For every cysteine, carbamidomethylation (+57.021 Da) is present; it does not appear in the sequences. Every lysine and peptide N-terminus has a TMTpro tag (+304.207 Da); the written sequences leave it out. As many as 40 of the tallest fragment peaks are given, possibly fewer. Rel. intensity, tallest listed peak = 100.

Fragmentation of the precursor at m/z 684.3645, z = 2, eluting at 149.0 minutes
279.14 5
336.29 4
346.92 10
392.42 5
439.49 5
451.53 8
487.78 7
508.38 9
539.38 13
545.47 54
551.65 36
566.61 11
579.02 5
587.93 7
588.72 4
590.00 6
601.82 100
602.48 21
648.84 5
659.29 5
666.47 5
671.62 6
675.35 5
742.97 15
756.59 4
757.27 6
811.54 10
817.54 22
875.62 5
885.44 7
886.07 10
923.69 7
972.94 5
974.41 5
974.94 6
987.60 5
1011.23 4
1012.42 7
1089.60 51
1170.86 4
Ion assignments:
- 279.14: y2
- 817.54: y6
- 551.65: b2
- 811.54: b4
- 1089.60: b6
- 539.38: y4-H2O
Putative peptide: FVPYYDLF, probability 0.99
Modified residues: only the fixed ones
Monoisotopic mass: 1366.7134 Da
Precursor mass error: +0.8 ppm
Share of listed intensity explained: 27%
Bonds covered: 3 of 7
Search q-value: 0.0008
Species: Mus musculus
Observed mass: 1366.714 Da
Specificity: one end was not made by the enzyme
Order not fixed by the main ion series: F1-V2, P3-Y4, Y5-D6, L7-F8

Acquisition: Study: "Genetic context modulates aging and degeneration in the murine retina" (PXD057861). This one is from Mus musculus. Recorded for this sample: material: retina; mixed conditions: nine mouse strains at 4, 12 and 18 months, both sexes, plus pooled carrier channel. Protease used: trypsin. The peptide ions were fragmented by CID; the mass spectrometer was Orbitrap Eclipse. Fragment masses are of low resolution, good to about 0.5 m/z.